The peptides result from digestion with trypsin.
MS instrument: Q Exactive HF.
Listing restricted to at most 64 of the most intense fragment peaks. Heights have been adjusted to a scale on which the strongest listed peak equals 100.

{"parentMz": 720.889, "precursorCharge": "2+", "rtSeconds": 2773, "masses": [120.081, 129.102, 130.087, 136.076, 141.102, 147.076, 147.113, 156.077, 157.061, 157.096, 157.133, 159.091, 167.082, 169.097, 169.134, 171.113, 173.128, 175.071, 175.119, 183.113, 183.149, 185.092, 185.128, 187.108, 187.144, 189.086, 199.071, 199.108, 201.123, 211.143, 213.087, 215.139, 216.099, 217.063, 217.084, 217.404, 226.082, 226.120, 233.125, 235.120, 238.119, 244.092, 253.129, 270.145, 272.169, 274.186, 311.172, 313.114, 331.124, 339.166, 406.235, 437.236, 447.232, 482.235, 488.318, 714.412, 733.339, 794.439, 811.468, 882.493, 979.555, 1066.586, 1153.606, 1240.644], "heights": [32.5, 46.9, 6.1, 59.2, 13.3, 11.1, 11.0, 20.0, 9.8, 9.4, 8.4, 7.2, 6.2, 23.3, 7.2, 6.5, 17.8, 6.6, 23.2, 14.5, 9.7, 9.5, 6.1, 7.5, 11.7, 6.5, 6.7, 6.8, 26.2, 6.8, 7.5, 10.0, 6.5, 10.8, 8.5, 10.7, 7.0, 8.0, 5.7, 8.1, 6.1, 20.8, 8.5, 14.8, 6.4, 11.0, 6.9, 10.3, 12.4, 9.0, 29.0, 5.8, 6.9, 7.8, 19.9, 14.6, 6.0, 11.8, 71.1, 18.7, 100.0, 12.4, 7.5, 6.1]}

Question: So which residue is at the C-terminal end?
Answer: R, that is, arginine.

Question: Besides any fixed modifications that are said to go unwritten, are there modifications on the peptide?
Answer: None to report.

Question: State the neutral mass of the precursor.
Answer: M = (m/z − 1.00728) × 2 = 1439.763 Da.

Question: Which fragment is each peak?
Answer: y1 +R 175.119; y4 +LSI 488.318; y6 +PE 714.412; y7 +P 811.468; y7++ 406.235; y8 +A 882.493; y9 +P 979.555; y10 +S 1066.586; y11 +S 1153.606; y12 +S 1240.644; b2 +IS 201.123; y7-NH3 794.439; b2-H2O 183.113; b3-H2O 270.145; a2 173.128; int(PA-CO) 141.102; int(SS-CO) 147.076; int(SS-H2O) 157.061; int(SP-CO) 157.096; int(SP-H2O) 167.082; int(PA) 169.097; int(SS) 175.071; int(SP) 185.092; int(PPEL) 437.236

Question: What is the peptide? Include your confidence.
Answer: ISSSSPAPPELSIR
Posterior probability: 0.99
Runners-up: none in contention

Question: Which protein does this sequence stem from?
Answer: Uncharacterized WD repeat-containing protein C26H5.03 (CNMCM8927_001515, A0AAN5YTR0, Aspergillus lentulus), residues 218 to 231; it is shared, with other genes numbering 1.

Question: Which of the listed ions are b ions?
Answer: b2.